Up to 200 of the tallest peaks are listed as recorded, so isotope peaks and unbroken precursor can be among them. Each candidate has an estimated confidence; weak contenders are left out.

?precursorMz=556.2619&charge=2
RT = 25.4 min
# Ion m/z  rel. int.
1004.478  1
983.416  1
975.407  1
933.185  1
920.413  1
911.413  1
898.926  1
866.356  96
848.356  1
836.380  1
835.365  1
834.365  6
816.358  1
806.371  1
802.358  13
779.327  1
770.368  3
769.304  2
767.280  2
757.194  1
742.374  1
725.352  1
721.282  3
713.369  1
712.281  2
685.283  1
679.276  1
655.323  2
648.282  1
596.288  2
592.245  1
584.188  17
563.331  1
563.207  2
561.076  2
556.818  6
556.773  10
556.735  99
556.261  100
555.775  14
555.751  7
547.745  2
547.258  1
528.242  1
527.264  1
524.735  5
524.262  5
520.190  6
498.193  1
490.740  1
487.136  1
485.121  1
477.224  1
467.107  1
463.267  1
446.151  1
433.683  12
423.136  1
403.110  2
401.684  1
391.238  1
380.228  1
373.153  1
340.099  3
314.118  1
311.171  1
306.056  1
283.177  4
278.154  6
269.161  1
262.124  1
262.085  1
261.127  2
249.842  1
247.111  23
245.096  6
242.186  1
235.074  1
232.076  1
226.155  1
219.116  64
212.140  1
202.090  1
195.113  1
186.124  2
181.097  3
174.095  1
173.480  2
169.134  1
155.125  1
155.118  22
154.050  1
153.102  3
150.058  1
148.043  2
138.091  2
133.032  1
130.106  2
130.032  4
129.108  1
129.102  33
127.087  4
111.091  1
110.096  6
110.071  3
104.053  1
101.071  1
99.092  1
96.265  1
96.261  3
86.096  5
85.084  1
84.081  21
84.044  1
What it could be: {"KM(+15.99)NSDEIKM": "90%"}
Modified residues: oxidation on M2 | Monoisotopic mass: 1110.5049 Da | Mass error: +3.9 ppm | Matched intensity: 24% | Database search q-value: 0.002 | Neutral mass: 1110.509 Da
Fragment annotation: 556.26 -> p++, 84.08 -> immonium K-NH3, 834.37 -> b7+, 278.15 -> y2+, 86.10 -> immonium L/I, 524.26 -> p-CH4SO++, 770.37 -> b7-CH4SO+, 721.28 -> b6+, 547.75 -> p-NH3++, 261.13 -> y2-NH3+, 983.42 -> y8+, 806.37 -> a7+, 84.04 -> immonium E-H2O, 150.06 -> y1+, 835.37 -> b7+ isotope, 592.25 -> b5+, 104.05 -> immonium M, 528.24 -> b5-CH4SO+, 816.36 -> b7-H2O+, 373.15 -> b3-NH3+, 836.38 -> y7+, 212.14 -> b2-CH4SO+, 85.08 -> immonium K-NH3 isotope, 391.24 -> y3+, 547.26 -> p-H2O++

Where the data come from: Sample organism: Homo sapiens. Conditions of this sample: run type: fraction series; strain: SK-N-MC expressing HLA-A*02:01; material: cells; health: Ewing sarcoma; treatment: interferon gamma; dose: 100 IU/mL; time: 24 h; extract: HLA class I peptides (bb7.2 immunoprecipitation); fraction: 4. These peptides were analyzed without prior protease digestion. Measured on Orbitrap Fusion (HCD).